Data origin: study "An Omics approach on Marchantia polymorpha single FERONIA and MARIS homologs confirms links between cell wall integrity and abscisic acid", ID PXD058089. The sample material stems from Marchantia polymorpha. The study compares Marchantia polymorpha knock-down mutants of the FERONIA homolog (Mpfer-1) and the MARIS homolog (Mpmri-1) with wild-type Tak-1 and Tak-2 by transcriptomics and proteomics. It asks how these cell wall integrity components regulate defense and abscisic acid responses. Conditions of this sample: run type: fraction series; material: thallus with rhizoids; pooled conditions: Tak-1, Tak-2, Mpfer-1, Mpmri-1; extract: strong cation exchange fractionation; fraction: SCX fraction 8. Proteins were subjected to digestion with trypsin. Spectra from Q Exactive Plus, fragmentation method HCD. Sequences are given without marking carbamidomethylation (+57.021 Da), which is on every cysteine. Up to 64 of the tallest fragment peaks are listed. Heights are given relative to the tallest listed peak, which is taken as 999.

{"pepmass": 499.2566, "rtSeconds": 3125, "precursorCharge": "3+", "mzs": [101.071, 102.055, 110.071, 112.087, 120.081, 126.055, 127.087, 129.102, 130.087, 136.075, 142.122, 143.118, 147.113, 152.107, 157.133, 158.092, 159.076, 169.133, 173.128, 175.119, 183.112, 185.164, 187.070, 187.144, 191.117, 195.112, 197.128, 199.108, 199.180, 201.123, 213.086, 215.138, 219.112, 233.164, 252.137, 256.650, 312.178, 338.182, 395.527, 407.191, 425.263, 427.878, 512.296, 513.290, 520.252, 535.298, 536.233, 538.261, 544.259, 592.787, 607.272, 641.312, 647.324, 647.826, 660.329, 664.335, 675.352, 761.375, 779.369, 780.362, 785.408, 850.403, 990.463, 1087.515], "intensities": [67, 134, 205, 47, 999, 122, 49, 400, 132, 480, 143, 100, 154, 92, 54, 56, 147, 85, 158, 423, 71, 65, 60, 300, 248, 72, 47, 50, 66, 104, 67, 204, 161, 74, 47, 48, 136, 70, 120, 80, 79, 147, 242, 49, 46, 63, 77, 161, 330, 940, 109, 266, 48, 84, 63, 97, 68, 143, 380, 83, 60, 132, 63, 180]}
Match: LTPPPDEAYSLHR, probability 0.99
Elemental formula: C67H102N18O21
Precursor error: +0.9 ppm
Intensity explained: 53%
From protein: ABC1 atypical kinase-like domain-containing protein (AXG93_500s1010, A0A176WT32)
Protein positions: 558-570
Taxon: Marchantia polymorpha
Measured neutral mass: 1494.748 Da
Order taken from the database: L1-T2, D6-A8
Fragment ions:
102.055,imm. E
110.071,imm. H
112.087,imm. R-NH3
136.075,imm. Y
158.092,y1-NH3
173.128,internal SL-CO
175.119,y1
183.112,internal SL-H2O
187.144,a2
195.112,internal PP
197.128,b2-H2O
199.108,internal TP
201.123,internal SL
213.086,internal PD
215.138,b2
256.650,y4++
312.178,y2
338.182,y5++
395.527,y10+++
407.191,internal PPPD
425.263,y3
427.878,y11+++
512.296,y4
536.233,internal PPPDE
544.259,y9++
592.787,y10++
607.272,internal PPPDEA
641.312,y11++
675.352,y5
990.463,y8
1087.515,y9